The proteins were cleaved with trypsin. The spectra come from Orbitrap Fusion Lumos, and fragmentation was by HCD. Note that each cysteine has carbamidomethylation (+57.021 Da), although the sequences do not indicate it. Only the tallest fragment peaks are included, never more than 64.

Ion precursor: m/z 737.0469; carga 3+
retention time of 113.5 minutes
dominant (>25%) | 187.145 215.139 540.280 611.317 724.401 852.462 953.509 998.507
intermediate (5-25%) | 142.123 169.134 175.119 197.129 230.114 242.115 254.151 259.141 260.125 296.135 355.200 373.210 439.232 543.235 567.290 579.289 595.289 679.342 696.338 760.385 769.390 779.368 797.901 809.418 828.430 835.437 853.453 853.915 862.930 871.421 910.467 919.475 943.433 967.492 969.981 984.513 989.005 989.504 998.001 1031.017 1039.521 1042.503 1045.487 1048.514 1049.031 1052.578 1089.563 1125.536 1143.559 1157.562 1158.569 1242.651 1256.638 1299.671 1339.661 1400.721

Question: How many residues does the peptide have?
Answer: Residue count: 20.

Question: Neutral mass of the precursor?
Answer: The value is 2208.119 Da, the product of (m/z − 1.00728) and 3.

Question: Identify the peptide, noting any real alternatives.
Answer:
  LTGTLEGHTGW(kyn)VTQIATYTR (prob. 90%)

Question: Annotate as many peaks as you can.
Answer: 175.119 = y1, 187.145 = a2, 197.129 = b2-H2O, 215.139 = b2, 230.114 = internal TQ, 242.115 = internal TGT-H2O, 254.151 = b3-H2O, 259.141 = y2-NH3, 260.125 = internal TGT, 296.135 = internal GHT, 355.200 = b4-H2O, 373.210 = b4, 439.232 = y3, 540.280 = y4, 579.289 = b11++, 611.317 = y5, 679.342 = b13++, 724.401 = y6, 760.385 = y13-H2O++, 769.390 = y13++, 797.901 = y14++, 809.418 = b8, 835.437 = b16++, 852.462 = y7, 853.915 = y15-NH3++, 910.467 = b9, 953.509 = y8, 967.492 = b10, 989.005 = y18-H2O++, 998.001 = y18++, 998.507 = y18++ iso1, 1039.521 = y19-H2O++, 1052.578 = y9, 1157.562 = b11, 1158.569 = b11 iso1, 1242.651 = y10, 1256.638 = b12, 1299.671 = y11, 1339.661 = b13-H2O, 1400.721 = y12